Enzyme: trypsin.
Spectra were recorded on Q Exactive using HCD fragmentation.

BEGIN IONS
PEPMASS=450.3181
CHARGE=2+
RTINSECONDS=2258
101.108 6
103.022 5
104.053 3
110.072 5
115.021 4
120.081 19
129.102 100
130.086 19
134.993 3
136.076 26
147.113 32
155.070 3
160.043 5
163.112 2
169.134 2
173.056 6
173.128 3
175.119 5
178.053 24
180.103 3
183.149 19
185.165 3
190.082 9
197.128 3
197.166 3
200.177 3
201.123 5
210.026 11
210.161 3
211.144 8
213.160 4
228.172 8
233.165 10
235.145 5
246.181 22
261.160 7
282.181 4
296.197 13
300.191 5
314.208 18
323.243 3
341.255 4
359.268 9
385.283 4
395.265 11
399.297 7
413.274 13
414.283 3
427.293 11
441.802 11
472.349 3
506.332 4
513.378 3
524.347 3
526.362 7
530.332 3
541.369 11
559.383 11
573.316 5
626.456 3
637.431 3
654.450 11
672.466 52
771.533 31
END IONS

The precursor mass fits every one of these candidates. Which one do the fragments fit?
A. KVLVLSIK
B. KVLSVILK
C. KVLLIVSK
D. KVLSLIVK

D = KVLSLIVK. Ion matches (b and y): 6 for A, 7 for B, 6 for C and 11 for D.

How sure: 99%
Peak annotations: y1 +K = 147.113, y2 +V = 246.181, y3 +I = 359.268, y4 +L = 472.349, y5 +S = 559.383, y6 +L = 672.466, y7 +V = 771.533, b2 +KV = 228.172, b3 +L = 341.255, b5 +SL = 541.369, b6 +I = 654.450, y1-H2O = 129.102, y1-NH3 = 130.086, b2-H2O = 210.161, b2-NH3 = 211.144, b3-H2O = 323.243, b5-NH3 = 524.347, b6-NH3 = 637.431, a1 = 101.108, a2 = 200.177, a5 = 513.378, a6 = 626.456, precursor-NH3(2+) = 441.802, internal VLS-H2O = 282.181, internal LSL-H2O = 296.197, internal VLS = 300.191, internal LSL = 314.208, internal VLSL = 413.274, internal LSLI = 427.293